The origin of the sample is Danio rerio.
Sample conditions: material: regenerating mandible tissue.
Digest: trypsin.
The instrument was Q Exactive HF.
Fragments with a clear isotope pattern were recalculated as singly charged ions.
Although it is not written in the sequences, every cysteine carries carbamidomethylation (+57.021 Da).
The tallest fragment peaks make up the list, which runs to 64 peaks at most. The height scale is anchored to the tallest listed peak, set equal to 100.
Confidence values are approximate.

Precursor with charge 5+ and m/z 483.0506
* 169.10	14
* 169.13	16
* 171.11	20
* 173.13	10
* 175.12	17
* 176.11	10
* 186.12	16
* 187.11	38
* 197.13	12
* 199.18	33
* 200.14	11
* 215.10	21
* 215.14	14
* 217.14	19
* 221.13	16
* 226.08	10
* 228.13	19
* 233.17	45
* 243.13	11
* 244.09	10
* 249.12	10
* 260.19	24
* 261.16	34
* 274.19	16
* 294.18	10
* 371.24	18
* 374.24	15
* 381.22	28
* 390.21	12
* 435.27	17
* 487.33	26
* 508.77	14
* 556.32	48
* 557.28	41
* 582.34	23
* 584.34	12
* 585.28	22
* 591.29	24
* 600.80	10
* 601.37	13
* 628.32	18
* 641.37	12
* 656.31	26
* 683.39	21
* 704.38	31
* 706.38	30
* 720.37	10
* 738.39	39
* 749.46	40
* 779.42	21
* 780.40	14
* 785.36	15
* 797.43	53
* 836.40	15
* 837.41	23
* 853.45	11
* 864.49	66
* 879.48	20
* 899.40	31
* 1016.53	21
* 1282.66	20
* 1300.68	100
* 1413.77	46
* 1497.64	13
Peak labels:
ion	m/z
y2	294.18
y3	381.22
y5	641.37
y7	879.48
y8	1016.53
y8++	508.77
y11	1300.68
y12	1413.77
b5	585.28
b6	656.31
b7	785.36
b8	899.40
y11-H2O	1282.66
a5	557.28
a6	628.32
Candidates, best first:
#1 YGHQVAENVLGNIHTHFISFK [confident]
Modifications: none | Chemical formula: C111H163N31O30 | Monoisotopic mass: 2410.2182 Da | Error: -0.7 ppm | Explained intensity: 29% | Backbone bonds with an ion: 11 of 20 | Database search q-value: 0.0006 | Protein: Amine oxidase (aoc2, A0A8M1N4I9) | Residues: 495-515 | Species: Danio rerio